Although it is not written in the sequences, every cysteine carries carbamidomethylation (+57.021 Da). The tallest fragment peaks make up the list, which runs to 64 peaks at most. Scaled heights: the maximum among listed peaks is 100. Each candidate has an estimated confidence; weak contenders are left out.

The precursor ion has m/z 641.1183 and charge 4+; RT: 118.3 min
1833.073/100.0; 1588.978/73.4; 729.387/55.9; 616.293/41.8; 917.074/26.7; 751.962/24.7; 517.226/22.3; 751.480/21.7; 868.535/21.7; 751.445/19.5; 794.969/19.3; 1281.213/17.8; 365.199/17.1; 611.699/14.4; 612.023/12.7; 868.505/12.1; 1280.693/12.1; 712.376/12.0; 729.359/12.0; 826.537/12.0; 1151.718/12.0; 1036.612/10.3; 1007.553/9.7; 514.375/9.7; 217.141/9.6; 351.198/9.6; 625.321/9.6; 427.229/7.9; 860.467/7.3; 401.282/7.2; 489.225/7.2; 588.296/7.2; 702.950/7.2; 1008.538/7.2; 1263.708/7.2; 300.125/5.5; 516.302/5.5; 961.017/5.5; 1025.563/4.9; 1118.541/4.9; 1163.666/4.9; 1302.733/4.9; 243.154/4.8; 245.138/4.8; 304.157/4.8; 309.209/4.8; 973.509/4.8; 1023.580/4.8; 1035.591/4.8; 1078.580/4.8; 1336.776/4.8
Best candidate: NAGHHVIPFSPPRPLDALQLILR
Confidence: fairly confident
Modifications: none
Theoretical neutral mass: 2560.4390 Da
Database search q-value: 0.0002
Species: Fasciola hepatica
Annotation: b7²⁺ 365.199; y3 401.282; y4 514.375; b5 517.226; y16³⁺ 611.699; b6 616.293; y12²⁺ 702.950; b7 729.387; y14²⁺ 794.969; y7 826.537; y15²⁺ 868.505; b9 973.509; y10 1151.718; y14 1588.978; y16 1833.073

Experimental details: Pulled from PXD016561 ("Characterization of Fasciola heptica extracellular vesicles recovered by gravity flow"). The sample originates from Fasciola hepatica. The study characterises the protein cargo of extracellular vesicles released in vitro by adult Fasciola hepatica and isolated by a gravity flow dialysis method, comparing it with vesicles from differential centrifugation, and tests their immunomodulatory effects on murine dendritic cells. The deposited data are a shotgun proteomics identification of the gravity-flow vesicles. Experimental condition: material: extracellular vesicles from excretory-secretory products; time: adult stage, 5 h culture; extract: gravity flow dialysis isolation. Cleavage enzyme: trypsin.